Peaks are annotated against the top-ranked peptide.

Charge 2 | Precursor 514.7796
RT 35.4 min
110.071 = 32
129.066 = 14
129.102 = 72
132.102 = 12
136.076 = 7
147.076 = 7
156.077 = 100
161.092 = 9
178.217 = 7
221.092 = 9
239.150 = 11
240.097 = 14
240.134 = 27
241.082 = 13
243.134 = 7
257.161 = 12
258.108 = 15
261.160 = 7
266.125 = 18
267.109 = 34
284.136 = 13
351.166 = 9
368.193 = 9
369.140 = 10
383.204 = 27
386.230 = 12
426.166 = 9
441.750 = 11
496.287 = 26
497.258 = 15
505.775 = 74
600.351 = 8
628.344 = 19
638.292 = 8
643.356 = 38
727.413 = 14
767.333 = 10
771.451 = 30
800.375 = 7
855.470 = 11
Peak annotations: 156.08 = y1 +H, 284.14 = y2 +Q, 383.20 = y3 +V, 496.29 = y4 +I, 643.36 = y5 +F, 771.45 = y6 +K, 386.23 = y6++, 258.11 = b2 +EQ, 266.13 = y2-H2O, 267.11 = y2-NH3, 240.13 = y4-NH3++, 441.75 = y7-NH3++, 240.10 = b2-H2O, 241.08 = b2-NH3, 368.19 = b3-H2O, 628.34 = b5-H2O, 727.41 = b6-H2O, 855.47 = b7-H2O, 505.78 = precursor-H2O++, 257.16 = int. QK, 261.16 = int. FI, 110.07 = imm(H)
Interpretation: EQKFIVQH (confidence 99%)
Modified residues: none
Molecular formula: C47H73N13O13
Calculated monoisotopic mass: 1027.5451 Da
Intensity explained: 71%
Bonds covered: 6 of 7
From protein: Asialoglycoprotein receptor 2 (ASGR2, P07307)
Protein positions: 220-227
Order not fixed by the main ion series: E1-Q2

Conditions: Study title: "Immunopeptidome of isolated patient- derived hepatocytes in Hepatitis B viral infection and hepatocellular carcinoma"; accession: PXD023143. The sample was taken from Homo sapiens. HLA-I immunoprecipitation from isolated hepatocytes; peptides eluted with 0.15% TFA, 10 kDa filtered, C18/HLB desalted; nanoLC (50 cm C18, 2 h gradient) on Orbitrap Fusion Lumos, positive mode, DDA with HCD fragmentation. Recorded for this sample: extract: HLA-I bound peptides (immunoprecipitation). Data were acquired on peptides that had not been treated with a protease. Acquisition: HCD on Orbitrap Fusion Lumos.